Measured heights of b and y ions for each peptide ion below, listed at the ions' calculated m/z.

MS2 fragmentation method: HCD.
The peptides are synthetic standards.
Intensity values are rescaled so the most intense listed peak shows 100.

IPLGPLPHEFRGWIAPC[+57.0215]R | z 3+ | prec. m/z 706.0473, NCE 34
* 175.119;31 "y1"
* 211.144;33 "b2"
* 381.250;8 "b4"
* 432.202;4 "y3"
* 478.302;2 "b5"
* 503.239;5 "y4"
* 581.801;12 "y9^2"
* 616.324;4 "y5"
* 646.322;9 "y10^2"
* 714.851;6 "y11^2"
* 763.378;64 "y12^2"
* 819.920;7 "y13^2"
* 859.424;65 "y7"
* 868.446;41 "y14^2"
* 896.957;100 "y15^2"
* 953.499;61 "y16^2"
* 1002.025;18 "y17^2"

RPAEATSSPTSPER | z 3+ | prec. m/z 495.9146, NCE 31
* 175.119;12 "y1"
* 201.111;4 "y3^2"
* 244.627;2 "y4^2"
* 254.161;2 "b2"
* 263.143;5 "b5^2"
* 313.666;6 "b6^2"
* 325.198;1 "b3"
* 343.677;51 "y6^2"
* 387.193;3 "y7^2"
* 401.214;22 "y3"
* 454.241;16 "b4"
* 488.246;33 "y4"
* 525.278;30 "b5"
* 589.294;43 "y5"
* 591.791;1 "b12^2"
* 626.326;21 "b6"
* 686.347;100 "y6"
* 713.358;25 "b7"
* 773.379;17 "y7"
* 800.390;40 "b8"
* 860.411;8 "y8"

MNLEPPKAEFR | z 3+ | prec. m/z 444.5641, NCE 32
* 175.119;4 "y1"
* 246.091;12 "b2"
* 322.187;16 "y2"
* 325.685;3 "y5^2"
* 359.175;2 "b3"
* 374.211;25 "y6^2"
* 422.737;100 "y7^2"
* 451.230;4 "y3"
* 487.259;2 "y8^2"
* 522.267;14 "y4"
* 543.801;2 "y9^2"
* 600.822;5 "y10^2"
* 650.362;7 "y5"
* 747.415;23 "y6"
* 844.468;35 "y7"
* 973.510;4 "y8"

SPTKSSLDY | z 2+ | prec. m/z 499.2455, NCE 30
* 182.081;100 "y1"
* 185.092;25 "b2"
* 286.140;4 "b3"
* 297.108;58 "y2"
* 351.195;4 "b7^2"
* 408.709;21 "b8^2"
* 414.235;10 "b4"
* 455.729;54 "y8^2"
* 501.267;7 "b5"
* 584.256;2 "y5"
* 588.299;8 "b6"
* 701.383;25 "b7"
* 712.351;9 "y6"
* 813.399;34 "y7"
* 816.410;55 "b8"
* 910.452;4 "y8"

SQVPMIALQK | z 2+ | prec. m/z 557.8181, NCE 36
* 147.113;3 "y1"
* 216.098;100 "b2"
* 275.171;5 "y2"
* 315.166;7 "b3"
* 388.255;8 "y3"
* 400.739;7 "y7^2"
* 459.293;12 "y4"
* 572.377;10 "y5"
* 703.417;6 "y6"
* 800.470;40 "y7"
* 899.538;6 "y8"

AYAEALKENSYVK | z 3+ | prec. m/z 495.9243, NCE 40
* 147.113;92 "y1"
* 235.108;100 "b2"
* 246.181;50 "y2"
* 306.145;7 "b3"
* 409.245;15 "y3"
* 434.232;24 "y7^2"
* 435.187;9 "b4"
* 490.774;12 "y8^2"
* 496.277;33 "y4"
* 526.293;13 "y9^2"
* 590.814;8 "y10^2"
* 610.320;33 "y5"
* 626.333;12 "y11^2"
* 739.362;73 "y6"
* 867.457;68 "y7"
* 980.541;20 "y8"
* 1051.578;14 "y9"
* 1180.621;4 "y10"

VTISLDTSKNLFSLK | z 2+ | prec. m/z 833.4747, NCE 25
* 676.875;67 "y12^2"
* 733.417;100 "y13^2"
* 783.940;33 "y14^2"
* 1152.626;67 "y10"

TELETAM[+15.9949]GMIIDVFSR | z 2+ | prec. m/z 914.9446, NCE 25
* 175.119;7 "y1"
* 231.098;50 "b2"
* 262.151;21 "y2"
* 344.182;39 "b3"
* 409.219;59 "y3"
* 473.224;28 "b4"
* 508.288;24 "y4"
* 574.272;15 "b5"
* 592.794;5 "y10^2"
* 623.315;65 "y5"
* 628.312;6 "y11^2"
* 645.309;22 "b6"
* 678.836;10 "y12^2"
* 736.399;59 "y6"
* 743.357;11 "y13^2"
* 792.344;16 "b7"
* 799.899;41 "y14^2"
* 849.366;7 "b8"
* 849.483;54 "y7"
* 864.421;2 "y15^2"
* 980.406;13 "b9"
* 980.523;20 "y8"
* 1037.545;100 "y9"
* 1093.490;21 "b10"
* 1184.580;89 "y10"
* 1206.574;15 "b11"
* 1255.617;56 "y11"
* 1321.601;6 "b12"
* 1356.665;66 "y12"
* 1420.670;6 "b13"
* 1485.708;26 "y13"
* 1567.738;4 "b14"
* 1598.792;7 "y14"